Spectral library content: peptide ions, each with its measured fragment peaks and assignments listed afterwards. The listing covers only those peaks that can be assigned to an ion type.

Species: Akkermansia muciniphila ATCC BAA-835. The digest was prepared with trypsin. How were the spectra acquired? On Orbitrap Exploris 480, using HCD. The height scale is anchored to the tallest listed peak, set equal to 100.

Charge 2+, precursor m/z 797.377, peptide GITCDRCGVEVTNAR
102.055;7 (Imm-E)
143.118;17 (a2)
171.113;8 (b2)
175.119;26 (y1)
187.144;13 (int. IT-CO)
215.139;7 (int. IT)
246.156;6 (y2)
343.172;6 (y3-NH3)
444.217;6 (y4-NH3)
461.248;8 (y4)
552.783;100 (y10^2)
560.317;23 (y5)
610.292;7 (y11^2)
646.295;9 (b6)
672.334;15 (y6-NH3)
689.361;15 (y6)
703.806;7 (y13-NH3^2)
712.329;7 (y13^2)
788.376;48 (prec-H2O^2)
788.868;52 (prec-NH3^2)
845.456;12 (y8)
905.403;6 (b9)
948.461;27 (y9)
1034.438;29 (b10)
1133.506;16 (b11)
1202.556;8 (y11-NH3)
1234.557;6 (b12)
1305.574;11 (y12-NH3)
1348.612;10 (b13)
1406.631;7 (y13-NH3)
1419.642;10 (b14)
Confidence in the match: 0.99

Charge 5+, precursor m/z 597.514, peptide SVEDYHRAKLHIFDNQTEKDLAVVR
102.055;5 (Imm-E)
120.081;4 (Imm-F)
159.113;100 (a2)
175.119;7 (y1)
187.108;15 (b2)
373.257;4 (y3)
400.753;5 (y7^2)
444.295;11 (y4)
557.379;10 (y5)
595.651;5 (y15^3)
636.849;6 (y11^2)
672.404;20 (y6)
694.361;6 (y12^2)
725.382;9 (b12^2)
767.897;18 (y13^2)
800.503;9 (y7)
824.440;9 (y14^2)
929.546;5 (y8)
1030.581;4 (y9)
Confidence in the match: 0.99

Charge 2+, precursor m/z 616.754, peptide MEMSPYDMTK
102.055;6 (Imm-E)
104.053;67 (Imm-M)
129.102;36 (y1-H2O)
147.113;7 (y1)
191.085;6 (int. MS-CO)
219.080;8 (int. MS)
233.096;83 (a2)
248.160;8 (y2)
261.090;96 (b2)
376.152;24 (int. PYD)
377.675;17 (y6^2)
379.201;19 (y3)
392.131;11 (b3)
463.183;9 (int. SPYD)
494.228;19 (y4)
507.191;7 (int. PYDM)
657.286;11 (y5)
754.344;100 (y6)
823.367;8 (y7-H2O)
841.377;67 (y7)
954.406;8 (y8-H2O)
972.415;74 (y8)
1083.446;10 (y9-H2O)
1101.460;24 (y9)
Confidence in the match: 0.99

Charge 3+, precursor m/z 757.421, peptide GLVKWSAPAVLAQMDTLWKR
101.071;37 (Imm-Q)
104.053;39 (Imm-M)
143.118;23 (a2)
159.092;20 (Imm-W)
171.113;25 (b2)
175.119;33 (y1)
240.134;17 (int. APA)
420.244;17 (b8^2)
455.761;22 (b9^2)
475.251;17 (y7^2)
489.294;23 (y3)
505.293;28 (b10^2)
584.353;17 (b5)
667.694;18 (y17^3)
703.433;32 (y5)
742.425;47 (b7)
764.918;33 (y13^2)
765.419;37 (y13^2 iso1)
800.438;18 (y14^2)
818.450;54 (y6)
843.952;21 (y15^2)
844.460;26 (y15^2 iso1)
910.520;78 (b9)
936.995;29 (y16^2)
937.495;38 (y16^2 iso1)
949.490;68 (y7)
1009.589;100 (b10)
1060.529;21 (y8-NH3)
1077.552;77 (y8)
1148.589;85 (y9)
1261.670;40 (y10)
Confidence in the match: 0.99

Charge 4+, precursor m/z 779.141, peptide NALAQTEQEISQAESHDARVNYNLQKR
101.071;15 (Imm-Q)
158.092;50 (a2)
175.119;19 (y1)
186.087;57 (b2)
299.171;66 (b3)
370.209;17 (b4)
631.359;37 (y10^2)
757.396;12 (y12^2)
800.919;22 (y13^2)
839.090;13 (y21^3)
865.444;19 (y14^2)
872.767;36 (y22^3)
900.960;33 (y15^2)
915.452;15 (y23^3)
939.132;32 (y24^3)
964.985;18 (y16^2)
976.824;13 (y25^3)
1008.505;100 (y17^2)
1065.053;41 (y18^2)
1129.576;35 (y19^2)
1193.599;30 (y20^2)
1258.122;17 (y21^2)
Confidence in the match: 0.99

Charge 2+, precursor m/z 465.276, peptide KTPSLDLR
175.118;6 (y1)
212.139;6 (b2-H2O)
230.150;8 (b2)
288.203;37 (y2)
350.703;21 (y6^2)
403.233;3 (y3)
413.203;8 (int. PSLD)
456.269;4 (prec-H2O^2)
516.313;4 (y4)
603.346;9 (y5)
624.335;7 (b6-H2O)
642.341;4 (b6)
700.399;100 (y6)
783.436;4 (y7-H2O)
801.443;16 (y7)
Confidence in the match: 0.99